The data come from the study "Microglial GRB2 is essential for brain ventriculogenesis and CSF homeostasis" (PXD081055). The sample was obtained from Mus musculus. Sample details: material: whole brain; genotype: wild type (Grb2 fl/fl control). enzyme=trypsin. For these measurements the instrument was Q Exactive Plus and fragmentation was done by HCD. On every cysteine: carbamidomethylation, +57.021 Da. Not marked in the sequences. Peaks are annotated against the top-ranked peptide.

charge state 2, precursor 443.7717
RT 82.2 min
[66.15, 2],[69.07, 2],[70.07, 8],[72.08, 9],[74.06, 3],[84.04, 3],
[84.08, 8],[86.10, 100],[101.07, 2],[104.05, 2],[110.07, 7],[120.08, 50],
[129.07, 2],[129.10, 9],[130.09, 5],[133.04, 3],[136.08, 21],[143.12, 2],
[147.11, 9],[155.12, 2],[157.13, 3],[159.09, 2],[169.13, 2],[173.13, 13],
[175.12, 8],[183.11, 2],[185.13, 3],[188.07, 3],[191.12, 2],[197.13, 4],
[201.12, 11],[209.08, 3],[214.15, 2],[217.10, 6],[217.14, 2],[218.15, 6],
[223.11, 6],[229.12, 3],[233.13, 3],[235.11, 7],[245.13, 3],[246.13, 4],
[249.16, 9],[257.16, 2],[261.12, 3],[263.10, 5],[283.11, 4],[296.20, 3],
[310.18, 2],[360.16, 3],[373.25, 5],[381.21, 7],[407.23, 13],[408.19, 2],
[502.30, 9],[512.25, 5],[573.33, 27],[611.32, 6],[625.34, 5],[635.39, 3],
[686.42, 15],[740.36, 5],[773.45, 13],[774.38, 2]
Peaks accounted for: 175.12 (y1), 373.25 (y3), 502.30 (y4), 573.33 (y5), 686.42 (y6), 773.45 (y7), 201.12 (b2), 257.16 (y2-NH3), 183.11 (b2-H2O), 296.20 (b3-H2O), 173.13 (a2), 157.13 (IA-CO internal), 185.13 (IA internal), 229.12 (EV internal), 72.08 (imm V), 84.04 (imm E-H2O), 86.10 (imm L/I)
Candidate peptides:
1. LSIAEVVR - 0.99
Formula: C39H71N11O12 | Monoisotopic mass: 885.5284 Da | Intensity explained: 46% | Bond coverage: 6 of 7 | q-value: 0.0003 | From protein: Cyclin-G-associated kinase (Gak, Q99KY4) | Residues: 304-311 | Organism: Mus musculus